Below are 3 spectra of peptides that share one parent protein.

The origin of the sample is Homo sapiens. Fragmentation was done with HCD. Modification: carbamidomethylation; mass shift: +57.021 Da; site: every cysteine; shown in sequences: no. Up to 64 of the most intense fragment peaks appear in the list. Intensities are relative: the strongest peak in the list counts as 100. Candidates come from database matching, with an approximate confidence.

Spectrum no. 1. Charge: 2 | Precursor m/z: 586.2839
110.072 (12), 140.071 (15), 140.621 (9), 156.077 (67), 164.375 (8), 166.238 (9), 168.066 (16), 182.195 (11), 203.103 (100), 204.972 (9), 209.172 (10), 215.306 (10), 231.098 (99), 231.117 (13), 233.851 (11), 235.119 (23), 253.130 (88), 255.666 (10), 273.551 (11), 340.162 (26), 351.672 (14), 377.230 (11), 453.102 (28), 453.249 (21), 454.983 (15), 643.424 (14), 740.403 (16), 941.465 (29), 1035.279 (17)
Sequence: TESNTSVLSPH
Conf.: 99%
Fragment ions: a2 (203.103), b2 (231.098), y2 (253.130), y1 (156.077), y9 (941.465), y3 (340.162), y2-H2O (235.119), y4 (453.249), y7 (740.403), imm(H) (110.072)

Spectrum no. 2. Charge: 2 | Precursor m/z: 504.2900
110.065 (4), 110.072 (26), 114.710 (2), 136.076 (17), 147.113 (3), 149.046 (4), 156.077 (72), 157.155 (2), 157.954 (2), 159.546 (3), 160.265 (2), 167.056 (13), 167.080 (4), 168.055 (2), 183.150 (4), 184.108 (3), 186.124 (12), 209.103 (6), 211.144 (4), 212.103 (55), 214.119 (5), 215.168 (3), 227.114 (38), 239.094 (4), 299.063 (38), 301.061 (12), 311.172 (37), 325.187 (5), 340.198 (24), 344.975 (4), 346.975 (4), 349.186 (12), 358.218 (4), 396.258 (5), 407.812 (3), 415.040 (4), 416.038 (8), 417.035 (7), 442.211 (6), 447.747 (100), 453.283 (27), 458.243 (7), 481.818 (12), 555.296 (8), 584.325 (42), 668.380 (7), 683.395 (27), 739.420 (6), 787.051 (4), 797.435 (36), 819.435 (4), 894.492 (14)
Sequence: IPNVMLLAH
Conf.: 99%
Fragment ions: y8++ (447.747), y1 (156.077), PN internal (212.103), y5 (584.325), y2 (227.114), PNV internal (311.172), y7 (797.435), y6 (683.395), y4 (453.283), imm(H) (110.072), y3 (340.198), y8 (894.492), NV-CO internal (186.124), b5 (555.296), b6 (668.380), NVML internal (458.243), PNVM internal (442.211), y2-H2O (209.103), b3 (325.187), NV internal (214.119), b2 (211.144), MLL internal (358.218), a2 (183.150), PN-CO internal (184.108)

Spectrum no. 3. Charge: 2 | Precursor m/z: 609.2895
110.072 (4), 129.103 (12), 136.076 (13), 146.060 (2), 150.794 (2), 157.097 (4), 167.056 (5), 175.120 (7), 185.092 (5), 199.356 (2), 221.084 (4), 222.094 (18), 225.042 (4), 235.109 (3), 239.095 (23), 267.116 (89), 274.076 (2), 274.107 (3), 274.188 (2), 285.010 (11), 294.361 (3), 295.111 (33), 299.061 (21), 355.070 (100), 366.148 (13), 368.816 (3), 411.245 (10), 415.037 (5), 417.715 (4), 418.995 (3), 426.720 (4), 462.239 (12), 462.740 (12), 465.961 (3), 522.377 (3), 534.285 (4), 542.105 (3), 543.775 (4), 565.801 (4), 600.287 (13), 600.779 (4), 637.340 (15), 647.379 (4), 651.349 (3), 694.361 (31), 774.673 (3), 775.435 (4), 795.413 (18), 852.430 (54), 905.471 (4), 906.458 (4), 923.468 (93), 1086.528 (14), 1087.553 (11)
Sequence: MYAGTGPEHVR
Conf.: 99%
Fragment ions: y9 (923.468), a2 (267.116), y8 (852.430), b2 (295.111), y6 (694.361), y7 (795.413), y5 (637.340), y10 (1086.528), imm(Y) (136.076), b3 (366.148), precursor-H2O++ (600.287), y9++ M+1 (462.740), y9++ (462.239), y3 (411.245), y1 (175.120), y9-H2O (905.471), y10++ (543.775), imm(H) (110.072), y8++ (426.720), y8-H2O++ (417.715), precursor-NH3++ (600.779), YA internal (235.109), y2 (274.188)

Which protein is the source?
Golgi-associated RAB2 interactor protein 2 (GARIN2, Q8N9W8).

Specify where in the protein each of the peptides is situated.
IPNVMLLAH (83-91), MYAGTGPEHVR (219-229), TESNTSVLSPH (391-401).

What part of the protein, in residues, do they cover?
31 of 422 residues covered (7%).